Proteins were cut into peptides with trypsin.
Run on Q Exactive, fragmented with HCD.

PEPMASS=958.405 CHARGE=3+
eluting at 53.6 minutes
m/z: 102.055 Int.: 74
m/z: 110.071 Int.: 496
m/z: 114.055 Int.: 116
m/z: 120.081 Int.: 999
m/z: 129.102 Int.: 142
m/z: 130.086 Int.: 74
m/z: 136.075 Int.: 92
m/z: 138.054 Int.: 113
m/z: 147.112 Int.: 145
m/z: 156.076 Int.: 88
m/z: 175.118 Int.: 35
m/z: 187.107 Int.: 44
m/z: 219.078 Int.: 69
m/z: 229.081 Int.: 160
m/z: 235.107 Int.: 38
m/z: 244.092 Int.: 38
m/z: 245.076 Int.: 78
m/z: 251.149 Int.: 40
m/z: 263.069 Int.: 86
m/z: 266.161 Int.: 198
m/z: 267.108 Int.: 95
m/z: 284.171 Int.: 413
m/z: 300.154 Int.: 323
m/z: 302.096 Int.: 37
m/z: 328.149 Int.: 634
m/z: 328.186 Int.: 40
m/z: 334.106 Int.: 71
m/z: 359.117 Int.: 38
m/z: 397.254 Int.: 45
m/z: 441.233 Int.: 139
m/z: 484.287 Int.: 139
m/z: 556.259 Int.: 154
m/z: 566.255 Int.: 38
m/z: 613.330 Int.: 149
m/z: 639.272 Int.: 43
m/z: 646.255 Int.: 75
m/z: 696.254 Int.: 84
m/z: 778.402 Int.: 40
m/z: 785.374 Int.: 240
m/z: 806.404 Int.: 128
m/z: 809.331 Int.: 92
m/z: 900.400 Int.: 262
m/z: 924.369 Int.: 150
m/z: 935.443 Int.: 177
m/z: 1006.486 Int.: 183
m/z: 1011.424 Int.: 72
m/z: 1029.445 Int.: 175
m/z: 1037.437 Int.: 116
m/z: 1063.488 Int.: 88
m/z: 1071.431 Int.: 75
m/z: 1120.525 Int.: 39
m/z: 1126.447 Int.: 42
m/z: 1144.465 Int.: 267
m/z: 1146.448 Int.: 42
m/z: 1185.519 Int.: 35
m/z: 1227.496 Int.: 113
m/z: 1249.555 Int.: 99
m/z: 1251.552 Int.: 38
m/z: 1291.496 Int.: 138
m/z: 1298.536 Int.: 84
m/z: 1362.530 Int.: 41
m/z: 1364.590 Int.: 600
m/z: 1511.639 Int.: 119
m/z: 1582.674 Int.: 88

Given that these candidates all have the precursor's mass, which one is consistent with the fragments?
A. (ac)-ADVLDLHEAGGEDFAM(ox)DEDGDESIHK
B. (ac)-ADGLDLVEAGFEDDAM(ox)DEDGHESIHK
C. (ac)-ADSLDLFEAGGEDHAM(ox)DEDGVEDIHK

The answer is A.

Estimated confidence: very strong
What each peak is: immonium F at 120.08, b3 at 328.15, b13 at 1364.59, immonium H at 110.07, y2 at 284.17, a3 at 300.15, y10 at 1144.47, y8 at 900.40, y7 at 785.37, y2-H2O at 266.16, b9 at 1006.49, b8 at 935.44, y9 at 1029.45, b2 at 229.08, b5 at 556.26, y5 at 613.33, y1 at 147.11, y1-H2O at 129.10, y4 at 484.29, b4 at 441.23, y11 at 1291.50, b7 at 806.40, b14 at 1511.64, b1 at 114.06, b12 at 1249.56, internal-HE at 267.11, b10 at 1063.49, b15 at 1582.67, internal-M(ox)D at 263.07, y12-CH4SO at 1298.54, internal-ED at 245.08, y11^2 at 646.26, y1-NH3 at 130.09, immonium E at 102.06, y9-H2O at 1011.42, internal-AM(ox)D at 334.11, internal-AM(ox) at 219.08, y3 at 397.25, y10-H2O at 1126.45, y12 at 1362.53, a7 at 778.40, internal-DVL at 328.19, internal-LH at 251.15, b11 at 1120.53, internal-GGED at 359.12, internal-GGE at 244.09, internal-GED at 302.10